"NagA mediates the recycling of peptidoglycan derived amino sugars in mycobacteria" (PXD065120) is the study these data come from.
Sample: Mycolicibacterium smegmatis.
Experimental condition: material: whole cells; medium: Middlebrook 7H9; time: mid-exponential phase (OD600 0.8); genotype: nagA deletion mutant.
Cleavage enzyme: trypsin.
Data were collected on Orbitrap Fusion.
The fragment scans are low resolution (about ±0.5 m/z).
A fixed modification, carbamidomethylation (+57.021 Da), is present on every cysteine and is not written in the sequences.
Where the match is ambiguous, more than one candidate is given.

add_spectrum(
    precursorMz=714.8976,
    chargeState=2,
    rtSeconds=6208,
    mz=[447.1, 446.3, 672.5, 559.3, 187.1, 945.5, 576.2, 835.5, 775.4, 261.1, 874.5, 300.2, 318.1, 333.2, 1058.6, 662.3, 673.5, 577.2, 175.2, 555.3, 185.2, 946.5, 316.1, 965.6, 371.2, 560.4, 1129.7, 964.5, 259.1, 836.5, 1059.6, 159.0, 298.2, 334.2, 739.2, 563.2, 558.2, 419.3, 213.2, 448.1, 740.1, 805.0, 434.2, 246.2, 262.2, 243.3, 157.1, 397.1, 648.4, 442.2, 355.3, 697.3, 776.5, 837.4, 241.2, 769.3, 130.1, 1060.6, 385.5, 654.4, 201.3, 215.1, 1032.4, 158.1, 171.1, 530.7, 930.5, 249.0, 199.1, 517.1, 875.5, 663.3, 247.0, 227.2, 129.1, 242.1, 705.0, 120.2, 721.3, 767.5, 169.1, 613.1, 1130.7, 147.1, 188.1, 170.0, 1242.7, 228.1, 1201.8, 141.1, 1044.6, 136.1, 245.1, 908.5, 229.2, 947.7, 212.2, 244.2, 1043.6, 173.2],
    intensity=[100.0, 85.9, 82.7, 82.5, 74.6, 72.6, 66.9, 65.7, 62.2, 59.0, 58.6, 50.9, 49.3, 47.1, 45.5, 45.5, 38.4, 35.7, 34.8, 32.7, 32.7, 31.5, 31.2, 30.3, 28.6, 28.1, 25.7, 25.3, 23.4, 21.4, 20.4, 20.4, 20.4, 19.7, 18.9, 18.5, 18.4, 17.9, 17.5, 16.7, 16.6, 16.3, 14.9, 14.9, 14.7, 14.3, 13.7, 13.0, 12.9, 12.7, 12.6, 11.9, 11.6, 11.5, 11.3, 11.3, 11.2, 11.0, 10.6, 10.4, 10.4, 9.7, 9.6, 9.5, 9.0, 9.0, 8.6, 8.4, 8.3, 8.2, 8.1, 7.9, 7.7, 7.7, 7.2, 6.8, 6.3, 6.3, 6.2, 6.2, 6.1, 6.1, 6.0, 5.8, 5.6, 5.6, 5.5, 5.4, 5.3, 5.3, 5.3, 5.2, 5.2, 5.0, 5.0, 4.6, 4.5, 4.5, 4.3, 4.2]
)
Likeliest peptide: GELALAVLVEQMR (99%)
Molecular formula: C62H109N17O19S | Monoisotopic mass: 1427.7806 Da | Cleavages seen: 10 of 12 | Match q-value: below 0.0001 | Protein's organism: Mycolicibacterium smegmatis
Identified fragments: 157.1 y1-H2O; 159.0 a2; 169.1 b2-H2O; 175.2 y1; 187.1 b2; 300.2 b3; 371.2 b4; 434.2 y3; 555.3 b6; 563.2 y4; 654.4 b7; 662.3 y5; 663.3 y5 M+1; 767.5 b8; 775.4 y6; 776.5 y6 M+1; 874.5 y7; 875.5 y7 M+1; 945.5 y8; 946.5 y8 M+1; 1058.6 y9; 1059.6 y9 M+1; 1129.7 y10; 1130.7 y10 M+1; 1242.7 y11